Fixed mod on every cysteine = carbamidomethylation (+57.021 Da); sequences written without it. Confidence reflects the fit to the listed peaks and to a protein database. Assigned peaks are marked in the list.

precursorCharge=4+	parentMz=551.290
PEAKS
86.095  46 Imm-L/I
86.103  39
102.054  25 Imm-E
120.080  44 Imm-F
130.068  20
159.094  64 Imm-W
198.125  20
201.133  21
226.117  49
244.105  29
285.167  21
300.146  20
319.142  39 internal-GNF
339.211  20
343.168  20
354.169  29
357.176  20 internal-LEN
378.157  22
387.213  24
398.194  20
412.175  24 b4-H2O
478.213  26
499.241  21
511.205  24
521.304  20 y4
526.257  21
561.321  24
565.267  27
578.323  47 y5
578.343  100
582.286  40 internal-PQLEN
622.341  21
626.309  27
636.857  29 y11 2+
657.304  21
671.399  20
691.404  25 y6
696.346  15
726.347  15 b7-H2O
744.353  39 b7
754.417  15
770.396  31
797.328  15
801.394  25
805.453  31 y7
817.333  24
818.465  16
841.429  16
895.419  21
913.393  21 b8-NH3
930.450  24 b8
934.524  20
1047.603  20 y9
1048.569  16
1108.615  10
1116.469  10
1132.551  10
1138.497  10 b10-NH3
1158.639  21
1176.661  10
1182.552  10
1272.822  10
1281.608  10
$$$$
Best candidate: VNESSLNWPQLENIGNFIK
Conf.: strong, 90%
Mods: none
Intensity explained: 37%
Backbone bonds with an ion: 7 of 18
Protein: Calponin-3 (CNN3, Q15417)
Position in protein: 73-91
Species: Homo sapiens
Residues the ladder does not order: V1-N7, P9-Q10, L11-E12, N16-K19

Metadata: The sample is from Homo sapiens. Deep one-shot shotgun proteome profiling of an adult human dermal fibroblast cell line using a two-meter monolithic silica C18 capillary column without prefractionation. Triplicate measurements were merged to build a customised protein database for a project on iPS cells. The protein sample was treated with trypsin for digestion. Which instrument? TripleTOF 5600.